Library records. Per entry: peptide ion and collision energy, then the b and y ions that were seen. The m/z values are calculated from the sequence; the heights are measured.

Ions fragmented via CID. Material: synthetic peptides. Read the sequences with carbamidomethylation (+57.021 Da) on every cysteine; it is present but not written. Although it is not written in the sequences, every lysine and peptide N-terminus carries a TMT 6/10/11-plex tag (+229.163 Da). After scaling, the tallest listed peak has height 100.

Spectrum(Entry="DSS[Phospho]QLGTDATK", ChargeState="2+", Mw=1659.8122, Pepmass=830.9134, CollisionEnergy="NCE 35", moz=[345.197,376.276,432.229,477.323,531.803,548.361,599.228,658.818,663.387,727.286,764.435,821.457,840.370,897.392,934.541,998.439,1062.599,1113.466,1184.503,1229.598,1285.551,1316.630], intensity=[71,23,9,9,2,100,3,2,15,9,62,80,12,6,25,4,27,54,5,2,3,10], ion=["b1","y1","b2","y2","y8^2","y3","b3","y10^2","y4","b4","y5","y6","b5","b6","y7","b7","y8","b8","b9","y9","b10","y10"])

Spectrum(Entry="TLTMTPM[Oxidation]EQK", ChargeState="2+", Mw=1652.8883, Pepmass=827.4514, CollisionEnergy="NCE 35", moz=[444.302,504.334,545.350,676.390,777.438,877.465,978.513], intensity=[20,20,40,40,100,60,20], ion=["b2","y2","b3","b4","b5","y5","y6"])

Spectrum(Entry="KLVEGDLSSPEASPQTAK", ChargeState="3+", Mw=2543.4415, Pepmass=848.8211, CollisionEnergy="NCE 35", moz=[350.760,376.276,387.240,400.294,430.756,447.313,464.815,466.274,493.326,548.361,550.839,579.322,587.428,607.381,622.838,650.897,666.354,676.419,694.414,700.512,742.940,773.472,799.581,807.461,808.920,860.504,873.441,886.496,928.623,931.541,985.645,999.051,1049.575,1060.584,1085.094,1100.672,1157.636,1213.756,1244.668,1300.788,1331.700,1387.820,1444.785,1613.915,1616.833,1684.952,1771.984], intensity=[3,12,16,4,4,10,9,1,2,14,69,25,2,23,9,34,2,14,75,1,3,100,4,48,14,30,3,52,4,15,1,7,5,4,10,6,42,7,8,10,6,23,9,2,1,3,8], ion=["b2^2","y1","y5^2","b3^2","y6^2","y2","b4^2","y7^2","b5^2","y3","b6^2","y9^2","b1","b7^2","y10^2","b8^2","y11^2","y4","b9^2","b2","b10^2","y5","b3","b11^2","y14^2","y6","y15^2","b13^2","b4","y7","b5","b15^2","b16^2","y8","b17^2","b6","y9","b7","y10","b8","y11","b9","y12","b11","y14","b12","b13"])

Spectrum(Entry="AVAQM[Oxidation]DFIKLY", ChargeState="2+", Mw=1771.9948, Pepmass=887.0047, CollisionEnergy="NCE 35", moz=[301.207,400.276,471.313,514.305,587.823,599.371,651.852,652.423,687.370,736.905,739.926,746.407,765.507,796.468,861.434,912.576,1008.502,1027.603,1121.586,1174.638,1302.697,1373.734,1472.802], intensity=[14,21,14,2,5,19,2,35,3,3,89,9,11,100,32,58,8,13,15,6,7,16,7], ion=["b1","b2","b3","y6^2","y7^2","b4","y8^2","y3","y9^2","y10^2","b9^2","b5","y4","b10^2","b6","y5","b7","y6","b8","y7","y8","y9","y10"])

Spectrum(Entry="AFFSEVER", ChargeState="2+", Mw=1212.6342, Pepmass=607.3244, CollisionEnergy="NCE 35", moz=[175.119,301.207,304.162,403.230,448.276,532.273,595.344,619.305,682.376,766.373,811.419,910.487,913.441,1039.530], intensity=[11,24,3,54,21,4,18,11,15,23,100,43,40,68], ion=["y1","b1","y2","y3","b2","y4","b3","y5","b4","y6","b5","b6","y7","b7"])